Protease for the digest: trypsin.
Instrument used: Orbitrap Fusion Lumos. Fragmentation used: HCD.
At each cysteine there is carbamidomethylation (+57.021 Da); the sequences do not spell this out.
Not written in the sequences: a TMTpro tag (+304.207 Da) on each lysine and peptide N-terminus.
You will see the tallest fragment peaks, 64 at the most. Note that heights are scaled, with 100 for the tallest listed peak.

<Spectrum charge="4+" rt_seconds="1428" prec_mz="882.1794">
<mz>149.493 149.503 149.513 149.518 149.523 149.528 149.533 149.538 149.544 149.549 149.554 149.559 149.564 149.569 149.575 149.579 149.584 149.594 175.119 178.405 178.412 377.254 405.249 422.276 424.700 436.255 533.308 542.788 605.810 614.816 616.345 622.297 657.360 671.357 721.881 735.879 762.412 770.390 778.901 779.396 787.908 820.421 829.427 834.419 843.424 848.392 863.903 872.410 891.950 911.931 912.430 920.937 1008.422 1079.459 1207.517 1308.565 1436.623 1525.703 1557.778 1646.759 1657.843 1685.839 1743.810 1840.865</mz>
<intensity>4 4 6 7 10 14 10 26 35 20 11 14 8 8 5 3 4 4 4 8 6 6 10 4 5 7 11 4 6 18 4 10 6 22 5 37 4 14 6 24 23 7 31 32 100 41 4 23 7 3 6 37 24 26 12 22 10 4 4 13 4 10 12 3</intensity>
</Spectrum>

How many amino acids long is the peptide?
30 residues long.

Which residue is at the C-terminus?
R = arginine.

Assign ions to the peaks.
* 175.119 = y1
* 622.297 = y5
* 848.392 = y7
* 424.700 = y7(2+)
* 1008.422 = y8
* 1079.459 = y9
* 1207.517 = y10
* 1308.565 = y11
* 1436.623 = y12
* 1646.759 = y14
* 1743.810 = y15
* 872.410 = y15(2+)
* 1840.865 = y16
* 920.937 = y16(2+)
* 542.788 = b8(2+)
* 614.816 = b10(2+)
* 671.357 = b11(2+)
* 735.879 = b12(2+)
* 1557.778 = b13
* 779.396 = b13(2+)
* 1685.839 = b14
* 843.424 = b14(2+)
* 891.950 = b15(2+)
* 863.903 = y15-NH3(2+)
* 911.931 = y16-H2O(2+)
* 912.430 = y16-NH3(2+)
* 605.810 = b10-H2O(2+)
* 770.390 = b13-H2O(2+)
* 834.419 = b14-H2O(2+)
* 1657.843 = a14
* 405.249 = PPPL internal
* 436.255 = PPLQ internal
* 533.308 = PPPLQ internal

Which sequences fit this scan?
GRPGPEGEGSLESQPPPLQTQACPESSCLR
Probability: 0.99

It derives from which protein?
Protein HEXIM1 (HEXIM1, O94992), residues 57 to 86.

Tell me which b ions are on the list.
b8, b10, b11, b12, b13, b14 and b15.

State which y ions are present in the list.
y1, y5, y7, y8, y9, y10, y11, y12, y14, y15 and y16.

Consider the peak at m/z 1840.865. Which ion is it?
Assignment for m/z 1840.865: y16, i.e. the last 16 residues (PPPLQTQACPESSCLR), charge 1+.